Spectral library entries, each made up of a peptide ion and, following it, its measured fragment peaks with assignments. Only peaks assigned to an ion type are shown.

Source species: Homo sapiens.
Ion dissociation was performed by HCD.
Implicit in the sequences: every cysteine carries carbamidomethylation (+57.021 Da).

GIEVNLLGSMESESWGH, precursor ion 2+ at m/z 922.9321
110.0721 11 H immonium
143.1187 38 a2+
156.0776 23 y1+
171.1136 40 b2+
200.1403 7 internal-NL-CO
201.1245 10 internal-EV-CO
211.1084 6 internal-EV-H2O
213.0995 26 y2+
214.1197 11 internal-VN
228.1354 12 internal-NL
229.1192 8 internal-EV
243.1347 5 internal-IE
300.1568 49 b3+
325.1523 14 internal-EVN-H2O
327.2041 10 internal-VNL
341.2201 7 internal-NLL
343.1629 14 internal-EVN
381.2144 5 b4-H2O+
398.2415 7 internal-NLLG
399.1789 19 y3+
399.2268 8 b4+
456.2474 8 internal-IEVN
486.2122 28 y4+
495.2564 5 b5-H2O+
496.2430 20 b5-NH3+
513.2690 10 b5+
598.3621 6 a6+
609.3282 20 b6-NH3+
615.2558 8 y5+
626.3538 22 b6+
702.2869 24 y6+
722.4150 6 b7-NH3+
739.4396 7 b7+
813.3206 5 y7-H2O+
831.3284 15 y7+
962.3719 15 y8+
1049.4022 22 y9+
1088.4165 12 y10-H2O+
1106.4266 100 y10+
1219.5117 52 y11+
1332.5933 15 y12+
1446.6405 16 y13+
Estimated confidence: high

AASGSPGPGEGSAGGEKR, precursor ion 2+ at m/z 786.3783
141.0658 2 internal-AS-H2O
143.0808 2 b2+
155.0815 2 internal-PG
159.0759 2 internal-AS
175.1185 10 y1+
185.0912 7 internal-SP
212.1026 3 b3-H2O+
230.1138 2 b3+
303.2134 9 y2+
309.1559 2 internal-PGPG
329.1438 2 internal-SGSP
356.1555 4 b5-H2O+
372.1884 6 internal-GGEK
374.1675 2 b5+
438.1962 6 internal-PGPGE
522.7565 18 y11++
546.2999 6 y5+
551.2687 3 y12++
590.7901 3 y13-H2O++
599.7950 100 y13++
617.3315 4 y6+
625.2929 15 b8+
643.3035 13 y14++
671.8281 2 y15++
672.3351 3 y15++ iso1
704.3646 3 y7+
706.8327 2 y16-NH3++
715.3347 12 y16++
761.3907 18 y8+
777.3662 13 parent-H2O++
947.4412 2 y10+
1044.5042 14 y11+
1101.5310 12 y12+
1180.5625 3 y13-H2O+
1198.5812 37 y13+
Estimated confidence: high

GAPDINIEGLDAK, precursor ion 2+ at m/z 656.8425
101.0714 22 a2+
102.0554 6 E immonium
129.0661 12 b2+
129.1025 23 y1-H2O+
130.0864 10 y1-NH3+
147.1128 22 y1+
185.0922 21 internal-PD-CO
200.1397 7 y2-H2O+
201.1236 10 y2-NH3+
213.0871 100 internal-PD
215.1395 5 internal-IE-CO
218.1500 38 y2+
228.1344 8 internal-IN
229.1186 5 internal-DI
243.1343 5 internal-IE
286.1398 8 internal-GLD
326.1710 22 internal-PDI
333.1770 14 y3+
339.1667 7 internal-NIE-H2O
341.1455 6 b4+
357.1769 6 internal-NIE
414.1981 5 internal-NIEG
426.2350 6 a5+
440.2140 26 internal-PDIN
454.2292 6 b5+
503.2827 27 y5+
553.2988 10 internal-PDINI
584.3036 7 y11-NH3++
592.8118 83 y11++
614.3146 7 y6-H2O+
632.3256 45 y6+
745.4099 29 y7+
842.4320 4 y8-NH3+
859.4527 68 y8+
972.5365 36 y9+
1087.5634 37 y10+
1184.6171 14 y11+
Estimated confidence: high

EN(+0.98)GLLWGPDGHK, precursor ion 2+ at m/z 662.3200
110.0721 4 H immonium
129.1030 10 y1-H2O+
130.0866 3 y1-NH3+
147.1133 5 y1+
159.0925 6 W immonium
195.0890 6 internal-GH
199.1813 6 internal-LL-CO
227.0674 12 b2-H2O+
227.1764 3 internal-LL
266.1628 5 y2-H2O+
284.0892 11 b3-H2O+
284.1725 6 y2+
286.1412 14 internal-N(+0.98)GL
300.1730 4 internal-LW
302.0990 18 b3+
323.1837 3 y3-H2O+
341.1944 21 y3+
387.1889 20 a4+
390.1793 3 y7-NH3++
397.1733 37 b4-H2O+
398.6914 4 y7++
399.2281 5 internal-N(+0.98)GLL
407.1671 3 internal-PDGH
415.1837 13 b4+
455.2328 5 y8++
470.2788 3 internal-GLLW
500.2739 8 a5+
510.2578 10 b5-H2O+
528.2662 5 b5+
535.2654 5 y5-H2O+
540.2871 6 y10++
553.2741 21 y5+
592.2869 16 y6-H2O+
597.8007 3 y11++
610.2969 99 y6+
653.3159 6 parent-H2O++
696.3367 7 b6-H2O+
778.3643 12 y7-H2O+
796.3761 100 y7+
891.4507 3 y8-H2O+
909.4604 42 y8+
1022.5454 3 y9+
Estimated confidence: high